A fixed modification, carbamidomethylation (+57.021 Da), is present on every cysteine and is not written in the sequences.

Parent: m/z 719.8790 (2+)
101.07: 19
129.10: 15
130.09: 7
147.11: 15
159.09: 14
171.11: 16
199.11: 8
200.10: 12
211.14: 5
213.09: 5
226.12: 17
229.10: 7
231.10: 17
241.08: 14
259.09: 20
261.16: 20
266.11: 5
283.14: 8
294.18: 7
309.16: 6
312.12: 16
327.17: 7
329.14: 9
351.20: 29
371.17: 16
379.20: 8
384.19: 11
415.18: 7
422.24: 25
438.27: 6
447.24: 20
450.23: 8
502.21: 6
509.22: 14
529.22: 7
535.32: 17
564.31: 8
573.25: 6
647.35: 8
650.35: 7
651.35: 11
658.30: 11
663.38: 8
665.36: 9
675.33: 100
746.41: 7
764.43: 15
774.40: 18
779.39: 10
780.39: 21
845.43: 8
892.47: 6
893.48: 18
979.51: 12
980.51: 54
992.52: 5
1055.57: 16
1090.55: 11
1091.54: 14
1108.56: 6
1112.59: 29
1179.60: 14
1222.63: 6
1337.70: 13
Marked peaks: 675.33 is y5 | 1112.59 is y10 | 447.24 is y3 | 261.16 is y2 | 101.07 is imm. Q | 774.40 is y6 | 226.12 is PQ internal | 1055.57 is y9 | 171.11 is a2 | 147.11 is y1 | 764.43 is b8 | 129.10 is y1-18 | 159.09 is imm. W | 1337.70 is y12 | 384.19 is b4 | 658.30 is y5-17 | 665.36 is b7 | 283.14 is PQG internal | 647.35 is b7-18 | 845.43 is y7 | 199.11 is b2 | 564.31 is PQGPLA internal | 529.22 is PMWN internal | 415.18 is PMW internal | 327.17 is b3 | 130.09 is y1-17 | 229.10 is PM internal | 309.16 is b3-18 | 992.52 is b10 | 211.14 is PL internal
Peptide: TPQGPLAVPMWNK
Conf.: very strong, 99%
Chemical formula: C66H103N17O17S | Theoretical neutral mass: 1437.7439 Da | Mass error: -0.3 ppm | Share of listed intensity explained: 50% | Cleavages seen: 10 of 12 | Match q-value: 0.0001 | Precursor neutral mass: 1437.743 Da | Stretches of unproven order: P5-L6, P9-M10

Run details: Sample conditions: material: cells. Digestion enzyme: trypsin. Recorded on Orbitrap Fusion Lumos.